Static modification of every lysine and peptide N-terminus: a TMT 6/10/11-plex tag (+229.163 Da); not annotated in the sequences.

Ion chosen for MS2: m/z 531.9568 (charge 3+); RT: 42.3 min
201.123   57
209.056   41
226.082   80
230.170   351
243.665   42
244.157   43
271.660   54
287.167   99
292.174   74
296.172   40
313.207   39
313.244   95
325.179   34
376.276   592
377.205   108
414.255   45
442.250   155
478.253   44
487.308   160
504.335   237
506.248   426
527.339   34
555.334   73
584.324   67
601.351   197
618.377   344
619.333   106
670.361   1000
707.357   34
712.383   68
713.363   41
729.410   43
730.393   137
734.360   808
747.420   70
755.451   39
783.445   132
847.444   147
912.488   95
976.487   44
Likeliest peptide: M(+15.99)ELDLENQK (prob. 99%)
Mods: oxidation on M1
Elemental formula: C62[13C]8H118N14[15N]2O23S
Theoretical neutral mass: 1592.8486 Da
Explained intensity: 84%
Labelled peaks: 230.17 -> intact tag, 244.16 -> y2-17^2, 376.28 -> y1, 377.21 -> b1, 442.25 -> b2-64, 478.25 -> a2, 487.31 -> y2-17, 504.34 -> y2, 506.25 -> b2, 555.33 -> b3-64, 601.35 -> y3-17, 618.38 -> y3, 619.33 -> b3, 670.36 -> b4-64, 729.41 -> y4-18, 730.39 -> y4-17, 734.36 -> b4, 747.42 -> y4, 783.45 -> b5-64, 847.44 -> b5, 912.49 -> b6-64, 976.49 -> b6

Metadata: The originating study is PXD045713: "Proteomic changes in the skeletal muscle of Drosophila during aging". Sample species: Drosophila melanogaster. Cleaved with trypsin. Setup: Orbitrap Fusion, HCD.